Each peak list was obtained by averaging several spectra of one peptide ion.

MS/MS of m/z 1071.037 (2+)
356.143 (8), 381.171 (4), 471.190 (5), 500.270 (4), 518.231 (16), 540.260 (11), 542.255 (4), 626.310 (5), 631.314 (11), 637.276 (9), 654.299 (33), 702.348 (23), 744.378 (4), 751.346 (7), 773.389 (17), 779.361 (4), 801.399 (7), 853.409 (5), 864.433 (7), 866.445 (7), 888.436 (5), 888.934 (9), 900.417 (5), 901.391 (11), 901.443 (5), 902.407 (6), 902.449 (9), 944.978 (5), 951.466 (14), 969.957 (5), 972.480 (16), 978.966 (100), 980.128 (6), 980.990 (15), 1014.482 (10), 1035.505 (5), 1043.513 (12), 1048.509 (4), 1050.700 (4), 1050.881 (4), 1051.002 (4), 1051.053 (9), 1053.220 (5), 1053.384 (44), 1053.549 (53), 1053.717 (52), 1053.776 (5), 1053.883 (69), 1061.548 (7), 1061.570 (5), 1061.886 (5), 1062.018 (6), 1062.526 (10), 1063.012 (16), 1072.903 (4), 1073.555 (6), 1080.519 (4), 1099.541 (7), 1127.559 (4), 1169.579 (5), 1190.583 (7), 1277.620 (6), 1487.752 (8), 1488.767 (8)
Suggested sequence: ALPEENPLSFAAQAAIHQAY - 0.99
Chemical formula: C97H145N25O30
Theoretical neutral mass: 2140.0589 Da
Intensity explained: 50%
Backbone bonds with an ion: 16 of 19
Assigned peaks: y18(2+) (978.97), b6 (654.30), y6 (702.35), y7 (773.39), y9 (972.48), precursor-NH3(2+) iso1 (1063.01), y4 (518.23), b9 (951.47), y10 (1043.51), y5 (631.31), b5 (540.26), precursor-NH3(2+) (1062.53), b6-NH3 (637.28), PEE internal (356.14), y14 iso1 (1488.77), y14 (1487.75), b7 (751.35), y11 (1190.58), b8 (864.43), y15(2+) (801.40), y12 (1277.62), precursor-H2O(2+) (1062.02), b18(2+) (944.98), y19(2+) (1035.51), y8 (901.44), b11 (1169.58), y18-H2O(2+) (969.96), a6 (626.31), y3 (381.17), y14(2+) (744.38), b10-H2O (1080.52)

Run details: Species sampled: Zea mays. The technique used to fragment the peptides was CID.